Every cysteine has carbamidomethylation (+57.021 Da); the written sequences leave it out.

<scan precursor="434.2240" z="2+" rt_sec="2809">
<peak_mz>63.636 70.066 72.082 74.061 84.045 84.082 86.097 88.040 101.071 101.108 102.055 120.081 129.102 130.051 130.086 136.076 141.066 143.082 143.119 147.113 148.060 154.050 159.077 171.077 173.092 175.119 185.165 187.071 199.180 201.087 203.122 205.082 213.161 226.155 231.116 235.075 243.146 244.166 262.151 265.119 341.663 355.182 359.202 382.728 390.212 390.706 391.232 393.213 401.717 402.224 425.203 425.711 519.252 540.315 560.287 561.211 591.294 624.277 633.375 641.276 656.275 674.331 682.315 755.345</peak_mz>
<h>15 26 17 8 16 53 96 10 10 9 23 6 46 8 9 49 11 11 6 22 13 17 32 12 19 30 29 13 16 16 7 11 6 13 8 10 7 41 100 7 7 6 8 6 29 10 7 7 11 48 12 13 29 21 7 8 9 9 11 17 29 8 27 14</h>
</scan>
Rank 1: SM[Oxidation]NKFPK [fairly high, 90%]
Modifications: oxidation on M2; Error: +1.6 ppm; Matched intensity: 29%; Backbone bonds with an ion: 5 of 6; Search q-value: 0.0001; Measured neutral mass: 866.433 Da
Peak labels: y1 147.11 | y2 244.17 | y3 391.23 | y5 633.38 | y6(2+) 390.71 | b2 235.08 | b5 624.28 | y1-18 129.10 | y1-17 130.09 | y2-18 226.16 | b2-64 171.08 | b5-64 560.29 | precursor-64(2+) 402.22 | precursor-17(2+) 425.71 | immonium P 70.07 | immonium K-17 84.08 | immonium K 101.11 | immonium F 120.08

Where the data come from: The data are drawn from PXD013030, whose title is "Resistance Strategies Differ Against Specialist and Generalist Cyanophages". The sample: organism: Synechococcus; treatment: cyanophage infection. Proteins were subjected to digestion with trypsin. Recorded with HCD fragmentation (instrument: Q Exactive).